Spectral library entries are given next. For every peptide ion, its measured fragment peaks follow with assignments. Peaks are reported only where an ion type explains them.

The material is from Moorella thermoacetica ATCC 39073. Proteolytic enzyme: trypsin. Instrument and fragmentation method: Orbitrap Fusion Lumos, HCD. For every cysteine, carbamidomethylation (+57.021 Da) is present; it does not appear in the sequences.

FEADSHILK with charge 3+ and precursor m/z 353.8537
* 110.072 / 5 (imm H)
* 120.081 / 100 (imm F)
* 129.103 / 19 (y1-H2O)
* 130.087 / 18 (y1-NH3)
* 147.113 / 21 (y1)
* 187.144 / 4 (y3²⁺)
* 249.124 / 15 (a2)
* 260.197 / 9 (y2)
* 277.118 / 3 (b2)
* 299.189 / 4 (y5²⁺)
* 322.115 / 7 (internal DSH-H2O)
* 338.182 / 11 (internal SHI)
* 340.125 / 14 (internal DSH)
* 373.282 / 6 (y3)
* 411.162 / 7 (internal ADSH)
* 453.209 / 9 (internal DSHI)
* 510.340 / 3 (y4)
* 597.374 / 7 (y5)
* 712.399 / 7 (y6)
Probability correct: 0.99

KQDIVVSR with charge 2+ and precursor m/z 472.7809
* 158.093 / 35 (y1-NH3)
* 175.119 / 100 (y1)
* 240.135 / 7 (b2-NH3)
* 245.125 / 68 (y2-NH3)
* 257.162 / 5 (b2)
* 262.152 / 7 (y2)
* 344.193 / 5 (a3)
* 355.158 / 6 (b3-NH3)
* 456.246 / 6 (internal QDIV)
* 460.287 / 11 (y4)
* 463.771 / 6 (precursor-H2O²⁺)
* 464.266 / 5 (precursor-NH3²⁺)
* 573.372 / 20 (y5)
* 688.399 / 36 (y6)
* 799.436 / 9 (y7-NH3)
* 816.458 / 34 (y7)
Probability correct: 0.99

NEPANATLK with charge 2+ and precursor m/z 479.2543
* 129.103 / 22 (y1-H2O)
* 130.087 / 10 (y1-NH3)
* 141.103 / 7 (internal PA-CO)
* 147.113 / 16 (y1)
* 158.093 / 2 (internal AN-CO)
* 169.097 / 7 (internal PA)
* 173.093 / 3 (internal AT)
* 186.088 / 3 (internal AN)
* 216.098 / 63 (a2)
* 226.082 / 24 (b2-H2O)
* 244.093 / 17 (b2)
* 260.197 / 9 (y2)
* 269.125 / 5 (internal NAT-H2O)
* 283.140 / 16 (internal PAN)
* 287.135 / 2 (internal NAT)
* 354.177 / 13 (internal PANA)
* 357.711 / 44 (y7²⁺)
* 361.244 / 11 (y3)
* 394.174 / 3 (b4-H2O)
* 414.274 / 2 (y4-H2O)
* 432.280 / 9 (y4)
* 455.225 / 14 (internal PANAT)
* 529.301 / 2 (y5-NH3)
* 546.326 / 20 (y5)
* 568.310 / 5 (internal PANATL)
* 617.363 / 37 (y6)
* 696.410 / 9 (y7-H2O)
* 697.395 / 2 (y7-NH3)
* 714.415 / 100 (y7)
Probability correct: 0.99

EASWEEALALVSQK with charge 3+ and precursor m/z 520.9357
* 129.102 / 7 (y1-H2O)
* 147.113 / 9 (y1)
* 159.092 / 14 (imm W)
* 173.092 / 7 (a2)
* 257.163 / 6 (y2-H2O)
* 258.144 / 9 (y2-NH3)
* 275.172 / 9 (y2)
* 330.129 / 11 (internal EEA)
* 362.204 / 60 (y3)
* 403.161 / 6 (internal SWE)
* 445.172 / 8 (internal WEE)
* 456.187 / 16 (b4-H2O)
* 461.272 / 73 (y4)
* 532.204 / 6 (internal SWEE)
* 574.357 / 73 (y5)
* 585.230 / 21 (b5-H2O)
* 603.241 / 14 (b5)
* 645.394 / 100 (y6)
* 714.272 / 19 (b6-H2O)
* 732.283 / 14 (b6)
* 758.477 / 28 (y7)
* 785.311 / 21 (b7-H2O)
* 803.321 / 22 (b7)
* 829.514 / 12 (y8)
* 898.393 / 6 (b8-H2O)
* 916.406 / 6 (b8)
* 958.556 / 6 (y9)
Probability correct: 0.99

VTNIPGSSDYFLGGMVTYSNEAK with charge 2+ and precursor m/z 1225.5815
* 147.113 / 6 (y1)
* 173.129 / 8 (a2)
* 183.112 / 30 (b2-H2O)
* 200.139 / 40 (y2-H2O)
* 201.123 / 12 (b2)
* 216.098 / 13 (internal TN)
* 218.151 / 12 (y2)
* 242.116 / 7 (internal PGS)
* 297.156 / 100 (b3-H2O)
* 315.166 / 92 (b3)
* 329.182 / 11 (y3-H2O)
* 347.195 / 8 (y3)
* 400.256 / 33 (a4)
* 428.251 / 14 (b4)
* 444.171 / 29 (internal PGSSD)
* 461.237 / 14 (y4)
* 548.266 / 35 (y5)
* 607.235 / 14 (internal PGSSDY)
* 711.330 / 19 (y6)
* 795.348 / 7 (y7-NH3)
* 812.380 / 51 (y7)
* 911.448 / 19 (y8)
* 1011.960 / 22 (y19²⁺)
* 1042.479 / 6 (y9)
* 1068.498 / 7 (y20²⁺)
* 1099.511 / 25 (y10)
* 1156.530 / 88 (y11)
* 1269.615 / 38 (y12)
* 1579.749 / 17 (y14)
* 1694.777 / 11 (y15)
* 1781.807 / 7 (y16)
Probability correct: 0.99